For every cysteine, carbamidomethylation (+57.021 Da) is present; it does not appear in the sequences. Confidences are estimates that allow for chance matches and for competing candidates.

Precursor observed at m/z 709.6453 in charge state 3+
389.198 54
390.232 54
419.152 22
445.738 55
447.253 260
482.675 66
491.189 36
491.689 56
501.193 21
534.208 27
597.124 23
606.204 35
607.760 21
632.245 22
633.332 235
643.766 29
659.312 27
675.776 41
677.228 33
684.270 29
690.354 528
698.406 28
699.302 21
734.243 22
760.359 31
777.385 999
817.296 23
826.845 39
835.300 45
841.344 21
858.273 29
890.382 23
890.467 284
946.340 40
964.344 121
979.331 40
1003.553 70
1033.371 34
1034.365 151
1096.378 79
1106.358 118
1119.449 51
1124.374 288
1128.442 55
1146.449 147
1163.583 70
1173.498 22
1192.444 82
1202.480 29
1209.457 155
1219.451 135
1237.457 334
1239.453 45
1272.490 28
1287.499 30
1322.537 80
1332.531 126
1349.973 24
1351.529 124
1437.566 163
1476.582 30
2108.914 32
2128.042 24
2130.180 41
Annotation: no assignments
Putative peptide: no reliable match

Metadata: The sample was obtained from Rattus norvegicus. Recorded for this sample: material: mesenteric artery; extract: anti-acetylated tubulin immunoprecipitation, trypsin and Glu-C digest. Proteolysis was carried out with trypsin. Spectra from timsTOF Pro. Where isotope peaks gave a fragment's charge, it was converted to its singly charged m/z.